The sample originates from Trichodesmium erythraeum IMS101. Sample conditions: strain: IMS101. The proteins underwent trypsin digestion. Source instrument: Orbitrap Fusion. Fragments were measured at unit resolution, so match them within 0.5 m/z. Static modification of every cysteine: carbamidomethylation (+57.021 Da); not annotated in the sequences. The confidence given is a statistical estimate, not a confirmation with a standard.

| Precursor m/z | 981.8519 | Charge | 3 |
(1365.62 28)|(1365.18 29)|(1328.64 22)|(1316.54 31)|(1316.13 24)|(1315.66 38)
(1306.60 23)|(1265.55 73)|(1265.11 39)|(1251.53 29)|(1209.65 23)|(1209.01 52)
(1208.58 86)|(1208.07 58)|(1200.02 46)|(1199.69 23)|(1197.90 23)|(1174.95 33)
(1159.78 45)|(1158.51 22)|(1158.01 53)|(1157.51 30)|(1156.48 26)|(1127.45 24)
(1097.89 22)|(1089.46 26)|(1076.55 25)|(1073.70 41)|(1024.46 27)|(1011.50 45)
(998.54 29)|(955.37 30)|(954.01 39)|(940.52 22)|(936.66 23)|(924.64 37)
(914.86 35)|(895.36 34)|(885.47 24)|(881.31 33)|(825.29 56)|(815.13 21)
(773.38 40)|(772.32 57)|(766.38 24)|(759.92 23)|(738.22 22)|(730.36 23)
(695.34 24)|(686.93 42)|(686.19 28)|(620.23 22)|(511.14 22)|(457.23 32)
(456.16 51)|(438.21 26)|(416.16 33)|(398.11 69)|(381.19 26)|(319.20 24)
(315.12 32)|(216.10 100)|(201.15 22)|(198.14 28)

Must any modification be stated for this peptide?
Nope.

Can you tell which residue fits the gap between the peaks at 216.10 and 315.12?
gap=99.02; residue=valine (V); residue mass=99.07

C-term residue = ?
Lysine, i.e. K.

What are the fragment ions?
198.14 is b2-H2O; 201.15 is y2-NH3; 216.10 is b2; 315.12 is b3; 319.20 is y3; 398.11 is b4-H2O; 416.16 is b4; 438.21 is y4-H2O; 456.16 is y4; 511.14 is b5-H2O; 772.32 is y7; 885.47 is y8; 954.01 is y18++; 998.54 is y9; 1011.50 is y19++; 1076.55 is y20++ or b10-H2O; 1158.01 is y21++; 1208.58 is y22++; 1265.11 is y23++; 1315.66 is y24++; 1365.18 is y25++

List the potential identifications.
SQVTITYEDGRPVGIDTILISTQHTAK (99%)

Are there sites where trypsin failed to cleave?
Count: 0.

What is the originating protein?
S-adenosylmethionine synthase (metK, Q10VU5), residues 178 to 204.

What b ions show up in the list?
b2, b3 and b4.

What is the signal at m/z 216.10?
The peak at m/z 216.10 is b2: the first 2 residues (SQ), charge 1+.